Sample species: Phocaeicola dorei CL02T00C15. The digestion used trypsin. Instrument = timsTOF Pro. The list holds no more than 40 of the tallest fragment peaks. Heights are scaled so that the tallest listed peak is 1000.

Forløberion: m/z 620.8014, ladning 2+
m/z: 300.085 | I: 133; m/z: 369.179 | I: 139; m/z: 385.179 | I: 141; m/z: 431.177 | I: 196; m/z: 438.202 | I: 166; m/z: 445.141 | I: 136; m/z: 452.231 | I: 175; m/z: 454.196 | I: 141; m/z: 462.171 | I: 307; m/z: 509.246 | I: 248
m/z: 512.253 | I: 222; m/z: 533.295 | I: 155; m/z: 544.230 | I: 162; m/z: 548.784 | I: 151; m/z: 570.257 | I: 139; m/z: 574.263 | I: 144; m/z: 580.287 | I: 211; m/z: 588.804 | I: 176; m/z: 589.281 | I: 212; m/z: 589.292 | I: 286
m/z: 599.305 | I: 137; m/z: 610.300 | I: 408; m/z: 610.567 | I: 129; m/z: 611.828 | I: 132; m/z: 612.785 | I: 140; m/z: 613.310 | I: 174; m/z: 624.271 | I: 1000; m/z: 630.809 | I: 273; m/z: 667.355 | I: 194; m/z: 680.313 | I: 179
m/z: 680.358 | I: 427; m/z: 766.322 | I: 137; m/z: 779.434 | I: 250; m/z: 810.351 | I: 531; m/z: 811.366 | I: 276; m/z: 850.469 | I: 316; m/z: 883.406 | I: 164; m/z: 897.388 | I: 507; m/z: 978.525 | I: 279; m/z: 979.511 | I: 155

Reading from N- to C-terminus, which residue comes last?
That is lysine (K).

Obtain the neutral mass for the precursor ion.
1239.588 Da, where the mass equals 2 times (m/z − 1.00728).

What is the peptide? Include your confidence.
  DM[Oxidation]QAVFTIDGK, 99%

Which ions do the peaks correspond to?
b4-NH3 (445.141); b4 (462.171); y5 (533.295); prec-CH4SO(2+) (588.804); y6 (680.358); y7 (779.434); y8 (850.469); y9 (978.525)

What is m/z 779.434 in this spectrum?
The identity of the m/z 779.434 peak is y7: the last 7 residues (VFTIDGK), charge 1+.